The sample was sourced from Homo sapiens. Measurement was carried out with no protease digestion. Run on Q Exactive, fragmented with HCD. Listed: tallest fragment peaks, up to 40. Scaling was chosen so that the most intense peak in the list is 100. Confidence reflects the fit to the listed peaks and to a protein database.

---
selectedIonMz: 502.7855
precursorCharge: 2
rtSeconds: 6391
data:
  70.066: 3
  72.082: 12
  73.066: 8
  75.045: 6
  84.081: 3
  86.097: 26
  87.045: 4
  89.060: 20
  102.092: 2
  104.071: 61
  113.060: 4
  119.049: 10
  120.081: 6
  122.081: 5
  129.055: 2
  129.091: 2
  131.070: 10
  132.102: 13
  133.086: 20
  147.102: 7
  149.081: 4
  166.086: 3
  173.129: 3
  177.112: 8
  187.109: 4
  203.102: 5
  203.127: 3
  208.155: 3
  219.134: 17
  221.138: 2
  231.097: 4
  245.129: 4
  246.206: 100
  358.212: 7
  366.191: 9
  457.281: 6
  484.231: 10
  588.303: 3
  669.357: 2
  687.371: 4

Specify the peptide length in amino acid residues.
The peptide is 9 residues long.

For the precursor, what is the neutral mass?
That works out to 1003.556 Da: (m/z − 1.00728) × 2.

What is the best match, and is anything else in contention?
TEPFLVVSL - 99%

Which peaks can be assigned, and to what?
  132.102 y1
  219.134 y2
  231.097 b2
  588.303 b5
  687.371 b6
  669.357 b6-H2O
  203.102 a2
  358.212 int PFL
  457.281 int PFLV
  70.066 imm. P
  72.082 imm. V
  86.097 imm. L/I
  120.081 imm. F